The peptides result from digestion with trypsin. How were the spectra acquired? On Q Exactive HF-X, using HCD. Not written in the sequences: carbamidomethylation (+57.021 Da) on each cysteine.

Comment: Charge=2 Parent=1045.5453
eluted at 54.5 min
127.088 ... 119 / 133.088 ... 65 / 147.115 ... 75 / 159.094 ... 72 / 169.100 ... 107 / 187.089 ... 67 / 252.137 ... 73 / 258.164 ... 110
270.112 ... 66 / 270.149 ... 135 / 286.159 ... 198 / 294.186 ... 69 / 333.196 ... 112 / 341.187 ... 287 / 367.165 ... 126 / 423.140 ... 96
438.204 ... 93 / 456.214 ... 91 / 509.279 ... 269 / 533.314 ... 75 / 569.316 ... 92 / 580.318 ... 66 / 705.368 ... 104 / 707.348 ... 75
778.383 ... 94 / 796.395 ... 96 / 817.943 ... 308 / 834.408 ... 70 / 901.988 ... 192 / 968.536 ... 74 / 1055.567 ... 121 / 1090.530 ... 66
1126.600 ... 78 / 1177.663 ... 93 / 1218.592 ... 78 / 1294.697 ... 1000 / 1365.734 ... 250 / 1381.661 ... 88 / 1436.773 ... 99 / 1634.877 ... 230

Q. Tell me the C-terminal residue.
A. Lysine, written K.

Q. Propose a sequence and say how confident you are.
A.
1. ESAPAPTAAPAASGASALFQFK [secure, 99%]

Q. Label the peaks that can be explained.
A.
147.115  y1
169.100  int. AP
252.137  int. APT-H2O
270.112  b3-H2O
270.149  int. APT
294.186  y2
341.187  int. APTA
367.165  b4-H2O
438.204  b5-H2O
456.214  b5
509.279  int. PAPTAA
569.316  y4
707.348  b8-H2O
778.383  b9-H2O
796.395  b9
817.943  y17^2
901.988  y19^2
968.536  y9
1055.567  y10
1126.600  y11
1294.697  y13
1365.734  y14
1436.773  y15
1634.877  y17
Probably co-isolated: VWCDFYQQQEGDSLWK, charge 2, m/z 1044.97; its peaks: b2 286.159, y2 333.196, y4 533.314, y6 705.368, y7 834.408, y9 1090.530, y10 1218.592, y11 1381.661